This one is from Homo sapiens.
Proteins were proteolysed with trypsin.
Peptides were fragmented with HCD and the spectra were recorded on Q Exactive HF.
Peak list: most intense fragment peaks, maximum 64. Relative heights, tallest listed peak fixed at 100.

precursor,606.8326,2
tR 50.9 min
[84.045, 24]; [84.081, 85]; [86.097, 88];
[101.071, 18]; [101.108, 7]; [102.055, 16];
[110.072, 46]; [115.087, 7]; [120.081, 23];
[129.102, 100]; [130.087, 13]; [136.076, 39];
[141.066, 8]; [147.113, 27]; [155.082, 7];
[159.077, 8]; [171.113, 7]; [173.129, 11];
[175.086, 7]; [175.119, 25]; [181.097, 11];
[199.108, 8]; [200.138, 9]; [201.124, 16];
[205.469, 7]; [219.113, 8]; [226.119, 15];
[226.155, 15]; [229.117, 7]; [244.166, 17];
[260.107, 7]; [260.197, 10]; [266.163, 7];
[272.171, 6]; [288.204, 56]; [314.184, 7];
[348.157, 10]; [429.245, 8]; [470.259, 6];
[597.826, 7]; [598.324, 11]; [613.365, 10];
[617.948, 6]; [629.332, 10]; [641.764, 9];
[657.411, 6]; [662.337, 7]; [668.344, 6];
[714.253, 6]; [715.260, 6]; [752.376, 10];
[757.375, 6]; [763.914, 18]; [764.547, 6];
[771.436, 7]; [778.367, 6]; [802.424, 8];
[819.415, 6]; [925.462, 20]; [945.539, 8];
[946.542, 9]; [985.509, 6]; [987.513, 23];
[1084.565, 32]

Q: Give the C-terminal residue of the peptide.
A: Residue: arginine (R).

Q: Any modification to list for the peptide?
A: None.

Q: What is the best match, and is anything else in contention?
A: KPSESAPLDLR (prob. 99%)

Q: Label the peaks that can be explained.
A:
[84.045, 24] E-H2O immonium; [84.081, 85] K-NH3 immonium; [86.097, 88] L/I immonium;
[101.071, 18] ?; [101.108, 7] a1; [102.055, 16] E immonium;
[110.072, 46] ?; [115.087, 7] ?; [120.081, 23] ?;
[129.102, 100] ?; [130.087, 13] ?; [136.076, 39] ?;
[141.066, 8] ?; [147.113, 27] ?; [155.082, 7] ?;
[159.077, 8] ?; [171.113, 7] ?; [173.129, 11] ?;
[175.086, 7] ?; [175.119, 25] y1; [181.097, 11] ?;
[199.108, 8] ?; [200.138, 9] ?; [201.124, 16] ?;
[205.469, 7] ?; [219.113, 8] ?; [226.119, 15] ?;
[226.155, 15] b2; [229.117, 7] ?; [244.166, 17] ?;
[260.107, 7] ?; [260.197, 10] ?; [266.163, 7] ?;
[272.171, 6] ?; [288.204, 56] y2; [314.184, 7] ?;
[348.157, 10] ?; [429.245, 8] ?; [470.259, 6] ?;
[597.826, 7] precursor-H2O++; [598.324, 11] precursor-NH3++; [613.365, 10] y5;
[617.948, 6] ?; [629.332, 10] ?; [641.764, 9] ?;
[657.411, 6] ?; [662.337, 7] ?; [668.344, 6] ?;
[714.253, 6] ?; [715.260, 6] ?; [752.376, 10] ?;
[757.375, 6] ?; [763.914, 18] ?; [764.547, 6] ?;
[771.436, 7] y7; [778.367, 6] ?; [802.424, 8] ?;
[819.415, 6] ?; [925.462, 20] b9; [945.539, 8] ?;
[946.542, 9] ?; [985.509, 6] ?; [987.513, 23] y9;
[1084.565, 32] y10